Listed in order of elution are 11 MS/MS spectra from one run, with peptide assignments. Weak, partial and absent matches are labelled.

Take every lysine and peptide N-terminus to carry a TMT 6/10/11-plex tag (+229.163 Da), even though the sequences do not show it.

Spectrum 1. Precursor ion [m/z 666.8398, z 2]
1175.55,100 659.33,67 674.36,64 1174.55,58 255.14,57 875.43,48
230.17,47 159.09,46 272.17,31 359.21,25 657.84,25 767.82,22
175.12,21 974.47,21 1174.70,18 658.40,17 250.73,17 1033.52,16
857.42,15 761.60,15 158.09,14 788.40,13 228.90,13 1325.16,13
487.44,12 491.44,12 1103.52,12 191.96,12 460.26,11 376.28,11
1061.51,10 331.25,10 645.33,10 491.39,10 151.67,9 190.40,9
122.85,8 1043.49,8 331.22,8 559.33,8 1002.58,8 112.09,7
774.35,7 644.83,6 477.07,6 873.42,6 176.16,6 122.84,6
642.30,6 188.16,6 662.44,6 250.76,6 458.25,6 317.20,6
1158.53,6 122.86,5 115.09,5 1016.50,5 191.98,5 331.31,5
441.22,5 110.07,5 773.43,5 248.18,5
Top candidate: ETVDNSWPR [very high]
Backbone bonds with an ion: 8 of 8 | Observed mass: 1331.665 Da | Order taken from the database: none
Ions assigned:
1175.55,100 [?] 659.33,67 [y5] 674.36,64 [b4] 1174.55,58 [?] 255.14,57 [y2-NH3] 875.43,48 [b6]
230.17,47 [intact tag] 159.09,46 [imm. W] 272.17,31 [y2] 359.21,25 [b1] 657.84,25 [prec-H2O^2] 767.82,22 [?]
175.12,21 [y1] 974.47,21 [y8] 1174.70,18 [?] 658.40,17 [?] 250.73,17 [?] 1033.52,16 [a7]
857.42,15 [b6-H2O] 761.60,15 [?] 158.09,14 [y1-NH3] 788.40,13 [b5] 228.90,13 [?] 1325.16,13 [?]
487.44,12 [?] 491.44,12 [?] 1103.52,12 [?] 191.96,12 [?] 460.26,11 [b2] 376.28,11 [?]
1061.51,10 [b7] 331.25,10 [?] 645.33,10 [?] 491.39,10 [?] 151.67,9 [?] 190.40,9 [?]
122.85,8 [?] 1043.49,8 [b7-H2O] 331.22,8 [a1] 559.33,8 [b3] 1002.58,8 [?] 112.09,7 [imm. R-NH3]
774.35,7 [y6] 644.83,6 [?] 477.07,6 [?] 873.42,6 [y7] 176.16,6 [?] 122.84,6 [?]
642.30,6 [y5-NH3] 188.16,6 [?] 662.44,6 [?] 250.76,6 [?] 458.25,6 [y3] 317.20,6 [?]
1158.53,6 [?] 122.86,5 [?] 115.09,5 [?] 1016.50,5 [?] 191.98,5 [?] 331.31,5 [?]
441.22,5 [y3-NH3] 110.07,5 [?] 773.43,5 [?] 248.18,5 [?]

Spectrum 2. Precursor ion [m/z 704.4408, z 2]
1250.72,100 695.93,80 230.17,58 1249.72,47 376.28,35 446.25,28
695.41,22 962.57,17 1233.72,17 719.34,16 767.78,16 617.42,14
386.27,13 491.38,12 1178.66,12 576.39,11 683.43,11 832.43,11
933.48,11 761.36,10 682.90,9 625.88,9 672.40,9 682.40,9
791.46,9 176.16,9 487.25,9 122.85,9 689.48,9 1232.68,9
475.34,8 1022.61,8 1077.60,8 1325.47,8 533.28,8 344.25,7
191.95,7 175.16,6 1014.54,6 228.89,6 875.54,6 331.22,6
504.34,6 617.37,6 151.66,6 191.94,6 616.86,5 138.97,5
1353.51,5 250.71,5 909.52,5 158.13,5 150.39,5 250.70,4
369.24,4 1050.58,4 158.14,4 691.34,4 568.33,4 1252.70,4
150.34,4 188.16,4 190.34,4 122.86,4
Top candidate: RIYELGAK [very high]
Backbone bonds with an ion: 5 of 7 | Observed mass: 1406.867 Da | Order taken from the database: Y3-E4, G6-A7
Ions assigned:
1250.72,100 [?] 695.93,80 [prec-NH3^2] 230.17,58 [intact tag] 1249.72,47 [?] 376.28,35 [y1] 446.25,28 [?]
695.41,22 [?] 962.57,17 [?] 1233.72,17 [?] 719.34,16 [?] 767.78,16 [?] 617.42,14 [y4]
386.27,13 [b1] 491.38,12 [?] 1178.66,12 [?] 576.39,11 [?] 683.43,11 [?] 832.43,11 [?]
933.48,11 [?] 761.36,10 [?] 682.90,9 [?] 625.88,9 [?] 672.40,9 [?] 682.40,9 [?]
791.46,9 [b4] 176.16,9 [?] 487.25,9 [?] 122.85,9 [?] 689.48,9 [?] 1232.68,9 [?]
475.34,8 [?] 1022.61,8 [y7] 1077.60,8 [?] 1325.47,8 [?] 533.28,8 [?] 344.25,7 [?]
191.95,7 [?] 175.16,6 [?] 1014.54,6 [?] 228.89,6 [?] 875.54,6 [?] 331.22,6 [?]
504.34,6 [y3] 617.37,6 [?] 151.66,6 [?] 191.94,6 [?] 616.86,5 [?] 138.97,5 [?]
1353.51,5 [?] 250.71,5 [?] 909.52,5 [y6] 158.13,5 [?] 150.39,5 [?] 250.70,4 [?]
369.24,4 [?] 1050.58,4 [?] 158.14,4 [?] 691.34,4 [?] 568.33,4 [?] 1252.70,4 [?]
150.34,4 [?] 188.16,4 [?] 190.34,4 [?] 122.86,4 [?]
Further peaks fit a co-eluting peptide: TDSGELTVK [z=2] - b2 446.25, y2 475.34, b3 533.28, y3 576.39, y4 689.48, b5 719.34, b6 832.43, y6 875.54, b7 933.48, y7 962.57, y8 1077.60

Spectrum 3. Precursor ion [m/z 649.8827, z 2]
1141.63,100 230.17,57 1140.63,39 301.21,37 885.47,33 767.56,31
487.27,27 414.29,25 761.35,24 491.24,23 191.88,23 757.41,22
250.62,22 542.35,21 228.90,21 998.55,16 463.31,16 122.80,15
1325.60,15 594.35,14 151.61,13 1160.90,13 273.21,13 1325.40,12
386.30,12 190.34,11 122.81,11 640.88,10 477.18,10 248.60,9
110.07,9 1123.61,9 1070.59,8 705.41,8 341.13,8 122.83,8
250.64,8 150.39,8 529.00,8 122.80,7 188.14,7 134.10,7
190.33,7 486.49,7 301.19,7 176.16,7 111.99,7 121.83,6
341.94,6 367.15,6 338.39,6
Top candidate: AIQYMSK [very high]
Backbone bonds with an ion: 5 of 6 | Observed mass: 1297.751 Da | Order taken from the database: S6-K7
Ions assigned:
1141.63,100 [?] 230.17,57 [intact tag] 1140.63,39 [?] 301.21,37 [b1] 885.47,33 [y5] 767.56,31 [?]
487.27,27 [?] 414.29,25 [b2] 761.35,24 [?] 491.24,23 [?] 191.88,23 [?] 757.41,22 [y4]
250.62,22 [?] 542.35,21 [b3] 228.90,21 [?] 998.55,16 [y6] 463.31,16 [y2] 122.80,15 [?]
1325.60,15 [?] 594.35,14 [y3] 151.61,13 [?] 1160.90,13 [?] 273.21,13 [a1] 1325.40,12 [?]
386.30,12 [a2] 190.34,11 [?] 122.81,11 [?] 640.88,10 [prec-H2O^2] 477.18,10 [?] 248.60,9 [?]
110.07,9 [?] 1123.61,9 [?] 1070.59,8 [?] 705.41,8 [b4] 341.13,8 [?] 122.83,8 [?]
250.64,8 [?] 150.39,8 [?] 529.00,8 [?] 122.80,7 [?] 188.14,7 [?] 134.10,7 [?]
190.33,7 [?] 486.49,7 [?] 301.19,7 [?] 176.16,7 [?] 111.99,7 [?] 121.83,6 [?]
341.94,6 [?] 367.15,6 [?] 338.39,6 [?]

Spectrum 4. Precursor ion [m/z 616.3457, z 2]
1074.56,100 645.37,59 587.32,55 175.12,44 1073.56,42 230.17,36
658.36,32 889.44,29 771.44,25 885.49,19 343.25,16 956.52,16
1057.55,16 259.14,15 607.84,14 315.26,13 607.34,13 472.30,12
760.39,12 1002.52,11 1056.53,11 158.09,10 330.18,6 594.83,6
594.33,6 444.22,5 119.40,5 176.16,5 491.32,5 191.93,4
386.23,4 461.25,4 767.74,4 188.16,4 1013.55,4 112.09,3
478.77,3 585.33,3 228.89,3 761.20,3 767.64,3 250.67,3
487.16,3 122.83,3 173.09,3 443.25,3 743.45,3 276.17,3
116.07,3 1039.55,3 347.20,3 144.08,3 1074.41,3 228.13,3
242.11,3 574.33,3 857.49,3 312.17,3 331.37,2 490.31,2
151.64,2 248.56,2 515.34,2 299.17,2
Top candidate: IEDALNATR [very high]
Backbone bonds with an ion: 8 of 8 | Observed mass: 1230.677 Da | Order taken from the database: none
Ions assigned:
1074.56,100 [?] 645.37,59 [y6] 587.32,55 [b3] 175.12,44 [y1] 1073.56,42 [?] 230.17,36 [intact tag]
658.36,32 [b4] 889.44,29 [y8] 771.44,25 [b5] 885.49,19 [b6] 343.25,16 [b1] 956.52,16 [b7]
1057.55,16 [?] 259.14,15 [y2-NH3] 607.84,14 [prec-NH3^2] 315.26,13 [a1] 607.34,13 [prec-H2O^2] 472.30,12 [b2]
760.39,12 [y7] 1002.52,11 [?] 1056.53,11 [?] 158.09,10 [y1-NH3] 330.18,6 [y3-NH3] 594.83,6 [?]
594.33,6 [?] 444.22,5 [y4-NH3] 119.40,5 [?] 176.16,5 [?] 491.32,5 [?] 191.93,4 [?]
386.23,4 [?] 461.25,4 [y4] 767.74,4 [?] 188.16,4 [?] 1013.55,4 [?] 112.09,3 [imm. R-NH3]
478.77,3 [?] 585.33,3 [?] 228.89,3 [?] 761.20,3 [?] 767.64,3 [?] 250.67,3 [?]
487.16,3 [?] 122.83,3 [?] 173.09,3 [int AT] 443.25,3 [?] 743.45,3 [a5] 276.17,3 [y2]
116.07,3 [?] 1039.55,3 [?] 347.20,3 [y3] 144.08,3 [?] 1074.41,3 [?] 228.13,3 [int LN]
242.11,3 [?] 574.33,3 [y5] 857.49,3 [a6] 312.17,3 [?] 331.37,2 [?] 490.31,2 [?]
151.64,2 [?] 248.56,2 [?] 515.34,2 [?] 299.17,2 [int ALN]

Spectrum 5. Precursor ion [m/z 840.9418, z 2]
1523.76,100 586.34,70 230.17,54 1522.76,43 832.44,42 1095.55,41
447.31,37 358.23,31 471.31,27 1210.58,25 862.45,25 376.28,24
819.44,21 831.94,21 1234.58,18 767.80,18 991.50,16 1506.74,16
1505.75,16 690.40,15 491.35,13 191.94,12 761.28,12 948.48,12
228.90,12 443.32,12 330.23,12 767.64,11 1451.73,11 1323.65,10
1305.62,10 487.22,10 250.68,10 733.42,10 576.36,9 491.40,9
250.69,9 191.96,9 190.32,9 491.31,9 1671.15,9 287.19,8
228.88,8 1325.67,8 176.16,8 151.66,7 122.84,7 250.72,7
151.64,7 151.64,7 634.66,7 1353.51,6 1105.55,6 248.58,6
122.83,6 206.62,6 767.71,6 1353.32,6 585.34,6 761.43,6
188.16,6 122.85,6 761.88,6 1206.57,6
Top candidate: GAIDFEENEAK [high]
Backbone bonds with an ion: 10 of 10 | Observed mass: 1679.869 Da | Order taken from the database: none
Ions assigned:
1523.76,100 [?] 586.34,70 [b4] 230.17,54 [intact tag] 1522.76,43 [?] 832.44,42 [?] 1095.55,41 [y7]
447.31,37 [y2] 358.23,31 [b2] 471.31,27 [b3] 1210.58,25 [y8] 862.45,25 [b6] 376.28,24 [y1]
819.44,21 [y5] 831.94,21 [prec-H2O^2] 1234.58,18 [b9] 767.80,18 [?] 991.50,16 [b7] 1506.74,16 [?]
1505.75,16 [?] 690.40,15 [y4] 491.35,13 [?] 191.94,12 [?] 761.28,12 [?] 948.48,12 [y6]
228.90,12 [?] 443.32,12 [a3] 330.23,12 [a2] 767.64,11 [?] 1451.73,11 [?] 1323.65,10 [?]
1305.62,10 [b10] 487.22,10 [?] 250.68,10 [?] 733.42,10 [?] 576.36,9 [y3] 491.40,9 [?]
250.69,9 [?] 191.96,9 [?] 190.32,9 [?] 491.31,9 [?] 1671.15,9 [?] 287.19,8 [b1]
228.88,8 [?] 1325.67,8 [?] 176.16,8 [?] 151.66,7 [?] 122.84,7 [?] 250.72,7 [?]
151.64,7 [?] 151.64,7 [?] 634.66,7 [?] 1353.51,6 [?] 1105.55,6 [b8] 248.58,6 [?]
122.83,6 [?] 206.62,6 [?] 767.71,6 [?] 1353.32,6 [?] 585.34,6 [?] 761.43,6 [?]
188.16,6 [?] 122.85,6 [?] 761.88,6 [?] 1206.57,6 [?]

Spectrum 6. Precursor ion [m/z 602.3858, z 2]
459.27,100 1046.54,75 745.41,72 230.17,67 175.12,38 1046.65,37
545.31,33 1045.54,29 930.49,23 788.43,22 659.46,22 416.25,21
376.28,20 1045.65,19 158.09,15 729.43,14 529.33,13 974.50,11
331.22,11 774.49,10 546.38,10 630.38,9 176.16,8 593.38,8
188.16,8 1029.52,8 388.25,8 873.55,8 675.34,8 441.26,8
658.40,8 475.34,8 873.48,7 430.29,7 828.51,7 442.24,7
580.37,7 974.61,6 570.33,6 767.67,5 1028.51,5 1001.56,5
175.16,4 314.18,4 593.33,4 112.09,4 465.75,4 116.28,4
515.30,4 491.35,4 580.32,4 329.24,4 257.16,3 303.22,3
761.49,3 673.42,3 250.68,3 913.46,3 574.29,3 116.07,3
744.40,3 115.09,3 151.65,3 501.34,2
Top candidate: TVDLAVK [high]
Backbone bonds with an ion: 6 of 6 | Observed mass: 1202.757 Da | Order taken from the database: none
Ions assigned:
459.27,100 [?] 1046.54,75 [?] 745.41,72 [?] 230.17,67 [intact tag] 175.12,38 [?] 1046.65,37 [?]
545.31,33 [b3] 1045.54,29 [?] 930.49,23 [?] 788.43,22 [?] 659.46,22 [y4] 416.25,21 [?]
376.28,20 [y1] 1045.65,19 [?] 158.09,15 [?] 729.43,14 [b5] 529.33,13 [?] 974.50,11 [?]
331.22,11 [b1] 774.49,10 [y5] 546.38,10 [y3] 630.38,9 [?] 176.16,8 [?] 593.38,8 [prec-H2O^2]
188.16,8 [?] 1029.52,8 [?] 388.25,8 [?] 873.55,8 [y6] 675.34,8 [?] 441.26,8 [?]
658.40,8 [b4] 475.34,8 [y2] 873.48,7 [?] 430.29,7 [b2] 828.51,7 [b6] 442.24,7 [?]
580.37,7 [?] 974.61,6 [?] 570.33,6 [?] 767.67,5 [?] 1028.51,5 [?] 1001.56,5 [?]
175.16,4 [?] 314.18,4 [?] 593.33,4 [?] 112.09,4 [?] 465.75,4 [?] 116.28,4 [?]
515.30,4 [?] 491.35,4 [?] 580.32,4 [?] 329.24,4 [?] 257.16,3 [?] 303.22,3 [a1]
761.49,3 [?] 673.42,3 [?] 250.68,3 [?] 913.46,3 [?] 574.29,3 [?] 116.07,3 [?]
744.40,3 [?] 115.09,3 [?] 151.65,3 [?] 501.34,2 [?]

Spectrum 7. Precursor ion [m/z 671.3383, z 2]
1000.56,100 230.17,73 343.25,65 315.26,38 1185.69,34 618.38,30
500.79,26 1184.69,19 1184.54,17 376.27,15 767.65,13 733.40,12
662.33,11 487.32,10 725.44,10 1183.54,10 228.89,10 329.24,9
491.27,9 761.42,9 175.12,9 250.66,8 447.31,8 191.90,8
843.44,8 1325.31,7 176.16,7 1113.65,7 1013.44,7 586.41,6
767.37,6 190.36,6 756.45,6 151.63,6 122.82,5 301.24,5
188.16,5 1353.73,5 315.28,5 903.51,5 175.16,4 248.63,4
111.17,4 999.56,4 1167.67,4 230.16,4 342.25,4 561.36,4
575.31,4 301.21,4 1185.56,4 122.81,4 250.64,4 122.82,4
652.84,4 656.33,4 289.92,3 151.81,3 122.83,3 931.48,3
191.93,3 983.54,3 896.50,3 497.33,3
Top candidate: VMDSLSSSMR [high]
Backbone bonds with an ion: 4 of 9 | Observed mass: 1340.662 Da | Order taken from the database: M2-D3, L5-M9
Ions assigned:
1000.56,100 [?] 230.17,73 [intact tag] 343.25,65 [?] 315.26,38 [?] 1185.69,34 [?] 618.38,30 [?]
500.79,26 [?] 1184.69,19 [?] 1184.54,17 [?] 376.27,15 [?] 767.65,13 [?] 733.40,12 [?]
662.33,11 [b4] 487.32,10 [?] 725.44,10 [?] 1183.54,10 [?] 228.89,10 [?] 329.24,9 [b1]
491.27,9 [?] 761.42,9 [?] 175.12,9 [y1] 250.66,8 [?] 447.31,8 [?] 191.90,8 [?]
843.44,8 [?] 1325.31,7 [?] 176.16,7 [?] 1113.65,7 [?] 1013.44,7 [y9] 586.41,6 [?]
767.37,6 [y7] 190.36,6 [?] 756.45,6 [?] 151.63,6 [?] 122.82,5 [?] 301.24,5 [a1]
188.16,5 [?] 1353.73,5 [?] 315.28,5 [?] 903.51,5 [?] 175.16,4 [?] 248.63,4 [?]
111.17,4 [?] 999.56,4 [?] 1167.67,4 [?] 230.16,4 [?] 342.25,4 [?] 561.36,4 [?]
575.31,4 [b3] 301.21,4 [?] 1185.56,4 [?] 122.81,4 [?] 250.64,4 [?] 122.82,4 [?]
652.84,4 [?] 656.33,4 [?] 289.92,3 [?] 151.81,3 [?] 122.83,3 [?] 931.48,3 [b7-H2O]
191.93,3 [?] 983.54,3 [?] 896.50,3 [?] 497.33,3 [?]
Further peaks fit a co-eluting peptide: LPGIDGNAK [z=2] - y1 376.27, y2 447.31, b3 497.33, y3 561.36, y4 618.38, b5 725.44, y5 733.40, b7 896.50, y7 903.51, y8 1000.56

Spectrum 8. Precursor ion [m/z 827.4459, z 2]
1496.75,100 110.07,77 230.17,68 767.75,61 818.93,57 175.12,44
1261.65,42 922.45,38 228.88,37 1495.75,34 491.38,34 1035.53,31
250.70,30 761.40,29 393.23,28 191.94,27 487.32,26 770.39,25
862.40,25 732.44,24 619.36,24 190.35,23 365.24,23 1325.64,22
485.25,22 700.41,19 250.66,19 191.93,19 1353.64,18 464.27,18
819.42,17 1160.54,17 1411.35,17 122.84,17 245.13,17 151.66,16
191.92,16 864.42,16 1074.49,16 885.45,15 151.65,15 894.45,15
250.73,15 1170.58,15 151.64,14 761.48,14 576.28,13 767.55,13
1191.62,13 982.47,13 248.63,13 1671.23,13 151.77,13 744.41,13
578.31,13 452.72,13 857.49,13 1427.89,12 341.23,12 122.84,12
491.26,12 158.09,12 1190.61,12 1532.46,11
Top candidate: YANNTELPFLSR [very high]
Backbone bonds with an ion: 6 of 11 | Observed mass: 1652.877 Da | Order taken from the database: N4-E6, P8-S11
Ions assigned:
1496.75,100 [?] 110.07,77 [?] 230.17,68 [intact tag] 767.75,61 [?] 818.93,57 [prec-NH3^2] 175.12,44 [y1]
1261.65,42 [y11] 922.45,38 [b6] 228.88,37 [?] 1495.75,34 [?] 491.38,34 [?] 1035.53,31 [b7]
250.70,30 [?] 761.40,29 [?] 393.23,28 [b1] 191.94,27 [?] 487.32,26 [?] 770.39,25 [?]
862.40,25 [?] 732.44,24 [y6] 619.36,24 [y5] 190.35,23 [?] 365.24,23 [a1] 1325.64,22 [?]
485.25,22 [?] 700.41,19 [?] 250.66,19 [?] 191.93,19 [?] 1353.64,18 [?] 464.27,18 [b2]
819.42,17 [?] 1160.54,17 [?] 1411.35,17 [?] 122.84,17 [?] 245.13,17 [?] 151.66,16 [?]
191.92,16 [?] 864.42,16 [?] 1074.49,16 [?] 885.45,15 [?] 151.65,15 [?] 894.45,15 [a6]
250.73,15 [?] 1170.58,15 [?] 151.64,14 [?] 761.48,14 [?] 576.28,13 [?] 767.55,13 [?]
1191.62,13 [y10+i] 982.47,13 [?] 248.63,13 [?] 1671.23,13 [?] 151.77,13 [?] 744.41,13 [?]
578.31,13 [b3] 452.72,13 [?] 857.49,13 [?] 1427.89,12 [?] 341.23,12 [?] 122.84,12 [?]
491.26,12 [?] 158.09,12 [y1-NH3] 1190.61,12 [y10] 1532.46,11 [?]

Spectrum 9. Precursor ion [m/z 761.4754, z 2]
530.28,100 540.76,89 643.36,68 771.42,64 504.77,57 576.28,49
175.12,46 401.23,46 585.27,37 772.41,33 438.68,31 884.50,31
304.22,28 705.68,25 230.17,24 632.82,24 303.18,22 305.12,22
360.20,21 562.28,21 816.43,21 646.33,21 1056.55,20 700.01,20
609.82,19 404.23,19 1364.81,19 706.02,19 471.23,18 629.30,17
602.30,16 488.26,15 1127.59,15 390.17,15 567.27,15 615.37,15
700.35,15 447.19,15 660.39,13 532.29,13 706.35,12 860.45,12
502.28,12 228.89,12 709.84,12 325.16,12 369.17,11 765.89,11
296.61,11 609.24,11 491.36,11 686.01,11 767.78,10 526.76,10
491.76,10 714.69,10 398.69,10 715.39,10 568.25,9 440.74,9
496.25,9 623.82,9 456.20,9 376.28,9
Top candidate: YLANLTQLK [low]
Observed mass: 1520.936 Da
Ions assigned:
530.28,100 [?] 540.76,89 [?] 643.36,68 [?] 771.42,64 [?] 504.77,57 [?] 576.28,49 [?]
175.12,46 [?] 401.23,46 [?] 585.27,37 [?] 772.41,33 [?] 438.68,31 [?] 884.50,31 [?]
304.22,28 [?] 705.68,25 [?] 230.17,24 [intact tag] 632.82,24 [?] 303.18,22 [?] 305.12,22 [?]
360.20,21 [?] 562.28,21 [?] 816.43,21 [?] 646.33,21 [?] 1056.55,20 [?] 700.01,20 [?]
609.82,19 [?] 404.23,19 [?] 1364.81,19 [?] 706.02,19 [?] 471.23,18 [?] 629.30,17 [?]
602.30,16 [?] 488.26,15 [?] 1127.59,15 [?] 390.17,15 [?] 567.27,15 [?] 615.37,15 [?]
700.35,15 [?] 447.19,15 [?] 660.39,13 [?] 532.29,13 [?] 706.35,12 [?] 860.45,12 [?]
502.28,12 [?] 228.89,12 [?] 709.84,12 [?] 325.16,12 [?] 369.17,11 [?] 765.89,11 [?]
296.61,11 [?] 609.24,11 [?] 491.36,11 [?] 686.01,11 [?] 767.78,10 [?] 526.76,10 [?]
491.76,10 [?] 714.69,10 [?] 398.69,10 [?] 715.39,10 [?] 568.25,9 [?] 440.74,9 [?]
496.25,9 [?] 623.82,9 [?] 456.20,9 [?] 376.28,9 [y1]

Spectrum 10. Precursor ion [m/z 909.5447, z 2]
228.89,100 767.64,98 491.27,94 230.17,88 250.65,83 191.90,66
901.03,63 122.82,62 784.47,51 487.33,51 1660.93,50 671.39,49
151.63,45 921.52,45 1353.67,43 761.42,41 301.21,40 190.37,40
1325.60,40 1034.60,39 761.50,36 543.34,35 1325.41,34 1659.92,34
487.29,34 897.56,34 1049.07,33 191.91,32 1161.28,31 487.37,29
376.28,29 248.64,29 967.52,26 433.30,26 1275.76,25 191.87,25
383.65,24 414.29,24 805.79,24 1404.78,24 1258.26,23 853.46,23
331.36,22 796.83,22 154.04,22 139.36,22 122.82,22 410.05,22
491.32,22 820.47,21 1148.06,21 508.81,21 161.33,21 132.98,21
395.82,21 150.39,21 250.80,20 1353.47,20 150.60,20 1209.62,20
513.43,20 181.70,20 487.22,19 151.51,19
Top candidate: AIEQLLTTASQGK [very high]
Backbone bonds with an ion: 9 of 12 | Observed mass: 1817.075 Da | Order taken from the database: T8-Q11
Ions assigned:
228.89,100 [?] 767.64,98 [?] 491.27,94 [?] 230.17,88 [intact tag] 250.65,83 [?] 191.90,66 [?]
901.03,63 [prec-NH3^2] 122.82,62 [?] 784.47,51 [b5] 487.33,51 [?] 1660.93,50 [?] 671.39,49 [b4]
151.63,45 [?] 921.52,45 [y7] 1353.67,43 [?] 761.42,41 [?] 301.21,40 [b1] 190.37,40 [?]
1325.60,40 [?] 1034.60,39 [y8] 761.50,36 [?] 543.34,35 [b3] 1325.41,34 [?] 1659.92,34 [?]
487.29,34 [?] 897.56,34 [b6] 1049.07,33 [?] 191.91,32 [?] 1161.28,31 [?] 487.37,29 [?]
376.28,29 [y1] 248.64,29 [?] 967.52,26 [?] 433.30,26 [y2] 1275.76,25 [y10] 191.87,25 [?]
383.65,24 [?] 414.29,24 [b2] 805.79,24 [?] 1404.78,24 [y11] 1258.26,23 [?] 853.46,23 [?]
331.36,22 [?] 796.83,22 [?] 154.04,22 [?] 139.36,22 [?] 122.82,22 [?] 410.05,22 [?]
491.32,22 [?] 820.47,21 [y6] 1148.06,21 [?] 508.81,21 [?] 161.33,21 [?] 132.98,21 [?]
395.82,21 [?] 150.39,21 [?] 250.80,20 [?] 1353.47,20 [?] 150.60,20 [?] 1209.62,20 [?]
513.43,20 [?] 181.70,20 [?] 487.22,19 [?] 151.51,19 [?]

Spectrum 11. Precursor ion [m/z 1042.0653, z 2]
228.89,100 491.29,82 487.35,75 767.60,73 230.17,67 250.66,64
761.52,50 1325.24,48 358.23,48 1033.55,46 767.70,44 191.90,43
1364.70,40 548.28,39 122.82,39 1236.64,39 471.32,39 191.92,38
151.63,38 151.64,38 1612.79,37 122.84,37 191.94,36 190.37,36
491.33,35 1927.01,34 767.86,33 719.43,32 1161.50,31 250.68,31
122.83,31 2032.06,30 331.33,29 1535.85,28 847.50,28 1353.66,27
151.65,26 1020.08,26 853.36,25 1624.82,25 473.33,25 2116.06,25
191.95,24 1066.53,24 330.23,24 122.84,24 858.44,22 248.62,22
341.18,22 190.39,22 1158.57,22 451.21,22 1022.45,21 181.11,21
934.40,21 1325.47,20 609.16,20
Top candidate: QIFTQAVANGYIPEFR [high]
Backbone bonds with an ion: 6 of 15 | Observed mass: 2082.116 Da | Order taken from the database: F3-T4, A6-V7, A8-I12, P13-R16
Ions assigned:
228.89,100 [?] 491.29,82 [?] 487.35,75 [?] 767.60,73 [?] 230.17,67 [intact tag] 250.66,64 [?]
761.52,50 [?] 1325.24,48 [?] 358.23,48 [b1] 1033.55,46 [prec-NH3^2] 767.70,44 [?] 191.90,43 [?]
1364.70,40 [y12] 548.28,39 [y4] 122.82,39 [?] 1236.64,39 [y11] 471.32,39 [b2] 191.92,38 [?]
151.63,38 [?] 151.64,38 [?] 1612.79,37 [y14] 122.84,37 [?] 191.94,36 [?] 190.37,36 [?]
491.33,35 [?] 1927.01,34 [?] 767.86,33 [?] 719.43,32 [b4] 1161.50,31 [?] 250.68,31 [?]
122.83,31 [?] 2032.06,30 [?] 331.33,29 [?] 1535.85,28 [b12] 847.50,28 [b5] 1353.66,27 [?]
151.65,26 [?] 1020.08,26 [?] 853.36,25 [?] 1624.82,25 [?] 473.33,25 [?] 2116.06,25 [?]
191.95,24 [?] 1066.53,24 [y9] 330.23,24 [a1] 122.84,24 [?] 858.44,22 [?] 248.62,22 [?]
341.18,22 [?] 190.39,22 [?] 1158.57,22 [?] 451.21,22 [?] 1022.45,21 [?] 181.11,21 [?]
934.40,21 [?] 1325.47,20 [?] 609.16,20 [?]

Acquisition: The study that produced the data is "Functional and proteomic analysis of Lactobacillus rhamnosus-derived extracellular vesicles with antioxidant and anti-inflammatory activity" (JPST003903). Sampled organism(s): Lacticaseibacillus rhamnosus. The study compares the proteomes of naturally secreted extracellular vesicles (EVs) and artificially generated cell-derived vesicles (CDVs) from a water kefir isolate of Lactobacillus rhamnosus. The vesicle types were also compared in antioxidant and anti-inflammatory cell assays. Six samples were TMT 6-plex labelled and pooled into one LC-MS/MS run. Sample conditions: strain: BS-Pro-8 (KCTC 15876BP); material: bacterial vesicles (extracellular vesicles and cell-derived vesicles, pooled); method: TMT 6-plex, nano-LC C18, Orbitrap Exploris 480; tmt channels: extracellular vesicles and cell-derived vesicles. Cleaved with trypsin. Which fragmentation method? HCD.